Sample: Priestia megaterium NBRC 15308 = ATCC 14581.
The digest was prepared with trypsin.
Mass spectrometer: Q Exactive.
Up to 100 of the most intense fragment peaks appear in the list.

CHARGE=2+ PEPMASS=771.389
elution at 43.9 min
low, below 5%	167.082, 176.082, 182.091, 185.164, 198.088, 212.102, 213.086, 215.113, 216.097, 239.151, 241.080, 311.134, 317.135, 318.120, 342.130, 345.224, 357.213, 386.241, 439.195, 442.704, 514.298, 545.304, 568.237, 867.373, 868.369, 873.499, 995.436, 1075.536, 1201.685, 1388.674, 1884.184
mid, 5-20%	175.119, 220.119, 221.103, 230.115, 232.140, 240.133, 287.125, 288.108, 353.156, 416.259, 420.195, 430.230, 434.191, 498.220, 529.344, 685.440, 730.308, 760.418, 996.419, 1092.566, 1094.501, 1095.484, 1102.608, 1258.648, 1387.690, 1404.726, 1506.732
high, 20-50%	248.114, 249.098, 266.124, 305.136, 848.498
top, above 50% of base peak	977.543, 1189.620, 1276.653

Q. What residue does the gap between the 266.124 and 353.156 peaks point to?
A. The residue matching the gap of 87.032 is serine (S), residue mass 87.032.

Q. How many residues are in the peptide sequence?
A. The peptide is 14 residues long.

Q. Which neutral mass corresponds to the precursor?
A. By the relation M = (m/z − 1.00728) × 2, M is 1540.763 Da.

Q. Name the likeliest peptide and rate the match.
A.
#1 HQSPDEYGVIAIGR (99%)

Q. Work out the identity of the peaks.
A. y1 175.12, internal-QS-H2O 198.09, internal-PD 213.09, y2-NH3 215.11, internal-QS 216.10, y2 232.14, b2-H2O 248.11, b2-NH3 249.10, b2 266.12, internal-PDE 342.13, y3 345.22, b3 353.16, y4 416.26, y5 529.34, y7 685.44, y8 848.50, y9 977.54, y10-NH3 1075.54, y10 1092.57, y11 1189.62, y12-H2O 1258.65, y12 1276.65, y13-NH3 1387.69
Probably co-isolated: QAQEQYHQVVTQLVEEQKK/3 at m/z 771.73, with y6 760.42, y7 873.50, y9 1102.61, y10 1201.69